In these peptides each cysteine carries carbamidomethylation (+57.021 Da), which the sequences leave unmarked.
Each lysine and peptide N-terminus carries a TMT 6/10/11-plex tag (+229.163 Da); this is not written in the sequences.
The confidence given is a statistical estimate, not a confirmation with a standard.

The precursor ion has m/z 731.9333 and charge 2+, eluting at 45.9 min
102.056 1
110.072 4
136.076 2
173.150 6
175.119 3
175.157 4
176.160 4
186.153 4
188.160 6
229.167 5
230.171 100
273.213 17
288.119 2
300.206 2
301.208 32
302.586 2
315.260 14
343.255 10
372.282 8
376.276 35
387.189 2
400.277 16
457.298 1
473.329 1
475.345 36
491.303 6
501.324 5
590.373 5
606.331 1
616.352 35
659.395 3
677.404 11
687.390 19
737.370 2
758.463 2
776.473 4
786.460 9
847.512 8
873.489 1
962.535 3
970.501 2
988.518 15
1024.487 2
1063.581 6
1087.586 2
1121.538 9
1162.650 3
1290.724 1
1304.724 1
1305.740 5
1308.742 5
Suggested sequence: AVTDAVSDVK
Match probability: 99%
PTMs: only the fixed ones
Elemental formula: C58[13C]8H113N13[15N]2O21
Precursor mass error: +5.2 ppm
Explained intensity: 79%
Bond coverage: 9 of 9
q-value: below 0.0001
Protein's organism: Mus musculus
Observed mass: 1461.852 Da
Fragment matches:
ion	m/z
whole tag	230.171
a1	273.213
TDA internal	288.119
b1	301.208
a2	372.282
y1	376.276
VTDA internal	387.189
b2	400.277
a3	473.329
y2	475.345
b3	501.324
y3	590.373
b4	616.352
y4-H2O	659.395
y4	677.404
b5	687.390
y5-H2O	758.463
y5	776.473
b6	786.460
y6	847.512
b7	873.489
y7	962.535
b8-H2O	970.501
b8	988.518
y8	1063.581
b9	1087.586
y9	1162.650

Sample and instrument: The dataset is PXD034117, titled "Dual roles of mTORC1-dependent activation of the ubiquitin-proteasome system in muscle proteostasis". The sample originates from Mus musculus. The proteins had been digested by trypsin. Spectra were acquired on Q Exactive HF.